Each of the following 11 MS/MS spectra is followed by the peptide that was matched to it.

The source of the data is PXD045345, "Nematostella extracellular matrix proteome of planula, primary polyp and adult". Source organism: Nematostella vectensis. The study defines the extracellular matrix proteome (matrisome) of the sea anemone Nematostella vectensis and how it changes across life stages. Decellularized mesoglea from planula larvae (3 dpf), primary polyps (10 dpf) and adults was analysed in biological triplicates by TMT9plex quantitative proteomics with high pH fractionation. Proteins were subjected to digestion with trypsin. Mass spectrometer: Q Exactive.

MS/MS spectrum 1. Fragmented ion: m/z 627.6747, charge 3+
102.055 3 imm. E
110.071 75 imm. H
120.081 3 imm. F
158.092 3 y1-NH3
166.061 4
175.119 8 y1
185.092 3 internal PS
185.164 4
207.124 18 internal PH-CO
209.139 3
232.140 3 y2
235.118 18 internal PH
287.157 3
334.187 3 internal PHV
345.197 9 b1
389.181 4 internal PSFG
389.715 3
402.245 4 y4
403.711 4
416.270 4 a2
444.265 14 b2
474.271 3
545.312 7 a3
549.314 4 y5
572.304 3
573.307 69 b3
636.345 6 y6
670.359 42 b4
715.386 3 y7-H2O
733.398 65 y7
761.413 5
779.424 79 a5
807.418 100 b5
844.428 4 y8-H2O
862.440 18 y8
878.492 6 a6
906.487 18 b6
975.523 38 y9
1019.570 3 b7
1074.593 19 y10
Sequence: [TMT6plex]-DVEPHVIEPSFGIGR
P(correct): 0.99
Formula: C82[13C]4H134N21[15N]O25
Cleavages seen: 13 of 14
Order not shown by the fragments: G12-I13

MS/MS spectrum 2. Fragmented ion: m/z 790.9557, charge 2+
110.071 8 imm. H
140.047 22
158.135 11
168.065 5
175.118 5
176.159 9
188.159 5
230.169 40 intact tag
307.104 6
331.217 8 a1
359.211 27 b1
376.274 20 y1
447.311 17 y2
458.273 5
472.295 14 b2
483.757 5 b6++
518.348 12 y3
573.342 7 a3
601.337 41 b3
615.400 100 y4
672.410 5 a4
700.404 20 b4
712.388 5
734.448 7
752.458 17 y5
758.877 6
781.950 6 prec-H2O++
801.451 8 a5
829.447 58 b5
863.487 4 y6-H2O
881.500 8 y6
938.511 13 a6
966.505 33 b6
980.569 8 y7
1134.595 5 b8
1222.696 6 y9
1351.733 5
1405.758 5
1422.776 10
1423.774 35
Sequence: [TMT6plex]-ELEVEHPAAK[TMT6plex]
P(correct): 0.99
Formula: C65[13C]8H119N15[15N]2O21
Cleavages seen: 9 of 9
Order not shown by the fragments: none

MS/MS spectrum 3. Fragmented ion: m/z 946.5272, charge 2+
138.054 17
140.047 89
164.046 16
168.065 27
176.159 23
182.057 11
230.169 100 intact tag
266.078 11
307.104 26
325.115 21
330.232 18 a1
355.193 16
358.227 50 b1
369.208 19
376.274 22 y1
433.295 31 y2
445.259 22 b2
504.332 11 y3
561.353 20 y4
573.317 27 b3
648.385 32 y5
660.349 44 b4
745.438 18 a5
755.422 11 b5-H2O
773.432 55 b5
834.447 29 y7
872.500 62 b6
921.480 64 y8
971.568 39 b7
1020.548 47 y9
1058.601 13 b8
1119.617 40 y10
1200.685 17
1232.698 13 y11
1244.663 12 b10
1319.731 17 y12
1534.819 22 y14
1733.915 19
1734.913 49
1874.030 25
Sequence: [TMT6plex]-QSQSIVVSGESGAGK[TMT6plex]
P(correct): 0.99
Formula: C74[13C]8H140N20[15N]2O28
Cleavages seen: 13 of 14
Order not shown by the fragments: G9-E10

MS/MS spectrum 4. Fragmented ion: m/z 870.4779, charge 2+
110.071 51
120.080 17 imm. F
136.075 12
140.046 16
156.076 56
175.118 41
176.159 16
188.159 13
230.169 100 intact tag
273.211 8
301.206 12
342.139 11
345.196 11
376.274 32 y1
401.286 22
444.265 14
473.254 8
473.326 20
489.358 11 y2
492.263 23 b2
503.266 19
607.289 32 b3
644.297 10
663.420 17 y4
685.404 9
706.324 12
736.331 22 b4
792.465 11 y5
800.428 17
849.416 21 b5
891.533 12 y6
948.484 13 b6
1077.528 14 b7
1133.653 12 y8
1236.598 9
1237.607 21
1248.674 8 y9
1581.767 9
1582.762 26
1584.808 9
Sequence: [TMT6plex]-FDDELVESSLK[TMT6plex]
P(correct): 0.99
Formula: C72[13C]8H128N14[15N]2O26
Cleavages seen: 8 of 10
Order not shown by the fragments: F1-D2

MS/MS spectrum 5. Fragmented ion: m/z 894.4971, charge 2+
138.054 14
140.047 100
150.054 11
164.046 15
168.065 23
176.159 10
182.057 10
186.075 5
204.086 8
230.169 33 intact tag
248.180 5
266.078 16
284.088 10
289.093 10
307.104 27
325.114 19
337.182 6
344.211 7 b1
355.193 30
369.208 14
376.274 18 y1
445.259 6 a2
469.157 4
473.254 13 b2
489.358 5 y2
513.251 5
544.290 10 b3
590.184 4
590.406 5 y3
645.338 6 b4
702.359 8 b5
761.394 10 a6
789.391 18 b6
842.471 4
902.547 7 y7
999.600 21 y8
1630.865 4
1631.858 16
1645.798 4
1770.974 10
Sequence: [TMT6plex]-NEATGSPPGSATLK[TMT6plex]
P(correct): 0.99
Formula: C71[13C]8H132N18[15N]2O26
Cleavages seen: 10 of 13
Order not shown by the fragments: P8-A11

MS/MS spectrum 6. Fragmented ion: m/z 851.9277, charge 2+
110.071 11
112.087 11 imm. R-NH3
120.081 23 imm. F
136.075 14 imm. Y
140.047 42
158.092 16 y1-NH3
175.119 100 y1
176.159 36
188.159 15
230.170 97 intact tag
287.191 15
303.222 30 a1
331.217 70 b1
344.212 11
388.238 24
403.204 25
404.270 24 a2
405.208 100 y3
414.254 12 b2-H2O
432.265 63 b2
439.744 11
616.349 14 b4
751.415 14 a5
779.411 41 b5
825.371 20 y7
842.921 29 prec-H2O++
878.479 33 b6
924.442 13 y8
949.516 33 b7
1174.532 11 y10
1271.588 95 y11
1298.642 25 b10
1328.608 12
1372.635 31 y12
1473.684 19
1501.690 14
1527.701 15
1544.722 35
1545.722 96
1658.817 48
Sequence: [TMT6plex]-TTPSYVAFSDTER
P(correct): 0.98
Formula: C72[13C]4H116N17[15N]O26
Cleavages seen: 9 of 12
Order not shown by the fragments: F8-D10, T11-E12

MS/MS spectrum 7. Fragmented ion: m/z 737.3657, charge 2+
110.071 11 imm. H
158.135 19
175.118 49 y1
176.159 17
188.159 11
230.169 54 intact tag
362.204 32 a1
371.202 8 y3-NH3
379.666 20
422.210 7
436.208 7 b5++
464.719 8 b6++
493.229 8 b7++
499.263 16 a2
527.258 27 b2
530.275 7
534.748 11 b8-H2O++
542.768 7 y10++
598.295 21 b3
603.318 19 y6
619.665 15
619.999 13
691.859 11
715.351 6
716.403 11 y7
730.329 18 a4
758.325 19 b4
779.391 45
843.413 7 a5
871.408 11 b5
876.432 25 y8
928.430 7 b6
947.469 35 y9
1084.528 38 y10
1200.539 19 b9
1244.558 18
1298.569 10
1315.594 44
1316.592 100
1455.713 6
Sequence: [TMT6plex]-C[Carbamidomethyl]HAC[Carbamidomethyl]IGGTNVR
P(correct): 0.99
Formula: C56[13C]4H101N20[15N]O18S2
Cleavages seen: 9 of 10
Order not shown by the fragments: T8-N9

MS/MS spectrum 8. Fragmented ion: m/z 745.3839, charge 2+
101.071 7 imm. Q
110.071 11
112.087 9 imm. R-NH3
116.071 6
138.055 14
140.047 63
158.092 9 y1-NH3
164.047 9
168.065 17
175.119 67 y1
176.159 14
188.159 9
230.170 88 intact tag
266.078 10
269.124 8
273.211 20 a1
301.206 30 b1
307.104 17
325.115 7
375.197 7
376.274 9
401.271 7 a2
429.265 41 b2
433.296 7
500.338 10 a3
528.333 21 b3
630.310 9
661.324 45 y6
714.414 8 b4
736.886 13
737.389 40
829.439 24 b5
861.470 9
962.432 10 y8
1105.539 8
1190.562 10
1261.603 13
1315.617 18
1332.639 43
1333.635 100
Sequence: [TMT6plex]-AQVWDTAGQER
P(correct): 0.99
Formula: C61[13C]4H101N18[15N]O21
Cleavages seen: 6 of 10
Order not shown by the fragments: T6-E10

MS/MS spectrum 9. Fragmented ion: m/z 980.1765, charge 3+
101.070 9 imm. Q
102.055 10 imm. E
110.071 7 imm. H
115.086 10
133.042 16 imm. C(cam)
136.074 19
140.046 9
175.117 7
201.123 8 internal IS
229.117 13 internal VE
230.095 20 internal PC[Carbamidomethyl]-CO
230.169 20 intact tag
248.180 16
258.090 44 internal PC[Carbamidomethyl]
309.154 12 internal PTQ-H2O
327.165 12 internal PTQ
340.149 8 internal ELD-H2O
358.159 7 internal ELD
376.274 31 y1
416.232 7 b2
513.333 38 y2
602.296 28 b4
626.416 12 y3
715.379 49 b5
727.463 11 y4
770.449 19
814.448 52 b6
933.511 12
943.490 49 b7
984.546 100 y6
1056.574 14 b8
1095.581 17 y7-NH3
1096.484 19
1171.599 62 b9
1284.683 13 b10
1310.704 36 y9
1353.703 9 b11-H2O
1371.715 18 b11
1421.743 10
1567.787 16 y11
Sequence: [TMT6plex]-GEGEIVELDISPC[Carbamidomethyl]PTQPC[Carbamidomethyl]TLHK[TMT6plex]
P(correct): 0.99
Formula: C121[13C]8H210N30[15N]2O41S2
Cleavages seen: 15 of 21
Order not shown by the fragments: G1-E2, G3-E4, P12-C13, P14-Q16, P17-C18

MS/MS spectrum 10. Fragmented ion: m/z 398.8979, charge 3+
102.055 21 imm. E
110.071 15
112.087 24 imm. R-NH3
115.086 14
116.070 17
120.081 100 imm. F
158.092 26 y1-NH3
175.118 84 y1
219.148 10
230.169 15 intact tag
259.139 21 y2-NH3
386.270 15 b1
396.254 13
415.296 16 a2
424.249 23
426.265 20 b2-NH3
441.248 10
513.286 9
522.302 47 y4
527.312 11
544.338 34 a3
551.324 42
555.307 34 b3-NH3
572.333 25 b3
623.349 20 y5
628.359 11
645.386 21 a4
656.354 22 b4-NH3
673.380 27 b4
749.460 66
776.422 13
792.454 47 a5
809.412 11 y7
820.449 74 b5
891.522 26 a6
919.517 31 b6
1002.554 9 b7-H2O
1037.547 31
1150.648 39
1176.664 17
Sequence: [TMT6plex]-RGETFVTR
P(correct): 0.99
Formula: C49[13C]4H88N15[15N]O15
Cleavages seen: 6 of 7
Order not shown by the fragments: G2-E3

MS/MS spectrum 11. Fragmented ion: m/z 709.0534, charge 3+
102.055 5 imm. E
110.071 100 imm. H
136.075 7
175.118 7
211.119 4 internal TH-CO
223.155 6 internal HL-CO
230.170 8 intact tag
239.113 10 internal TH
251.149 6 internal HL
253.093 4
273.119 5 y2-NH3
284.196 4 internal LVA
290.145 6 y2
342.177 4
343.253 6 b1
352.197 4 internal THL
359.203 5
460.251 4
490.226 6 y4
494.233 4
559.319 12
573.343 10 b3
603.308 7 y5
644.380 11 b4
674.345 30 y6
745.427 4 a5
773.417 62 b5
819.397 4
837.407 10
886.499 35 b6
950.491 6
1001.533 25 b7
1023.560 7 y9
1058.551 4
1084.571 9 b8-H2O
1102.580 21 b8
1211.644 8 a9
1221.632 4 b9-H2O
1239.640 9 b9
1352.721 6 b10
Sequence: [TMT6plex]-LTEAEIDTHLVAIAERD
P(correct): 0.99
Formula: C89[13C]4H154N23[15N]O32
Cleavages seen: 13 of 16
Order not shown by the fragments: T2-E3, A14-E15, R16-D17